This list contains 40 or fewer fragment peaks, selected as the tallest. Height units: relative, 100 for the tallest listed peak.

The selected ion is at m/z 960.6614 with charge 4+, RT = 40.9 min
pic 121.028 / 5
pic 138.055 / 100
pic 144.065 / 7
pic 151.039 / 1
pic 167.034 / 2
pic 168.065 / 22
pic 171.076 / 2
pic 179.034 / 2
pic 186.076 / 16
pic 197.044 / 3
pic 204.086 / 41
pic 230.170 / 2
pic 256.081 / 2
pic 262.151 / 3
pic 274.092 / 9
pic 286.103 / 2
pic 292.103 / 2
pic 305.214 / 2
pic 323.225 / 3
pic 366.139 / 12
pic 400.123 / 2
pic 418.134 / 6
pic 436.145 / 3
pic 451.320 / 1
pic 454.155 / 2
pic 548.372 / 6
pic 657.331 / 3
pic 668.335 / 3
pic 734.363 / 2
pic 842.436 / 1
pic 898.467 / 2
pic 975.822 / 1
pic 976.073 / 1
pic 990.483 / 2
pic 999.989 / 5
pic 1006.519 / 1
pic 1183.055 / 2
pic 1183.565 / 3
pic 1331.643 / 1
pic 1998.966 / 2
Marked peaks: none made
Suggested sequence: none found
Precursor neutral mass: 3838.616 Da

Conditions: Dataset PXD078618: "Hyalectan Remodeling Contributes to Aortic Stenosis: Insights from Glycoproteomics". Taxon: Homo sapiens. Conditions of this sample: material: aortic valve leaflet; extract: guanidine HCl extract, glycopeptide enriched (HILIC-Z); multiplexed groups: control valve, noncalcified and calcified regions of diseased valve, pooled reference. The protease here was trypsin. The measurements used Orbitrap Ascend as the mass spectrometer and HCD for fragmentation.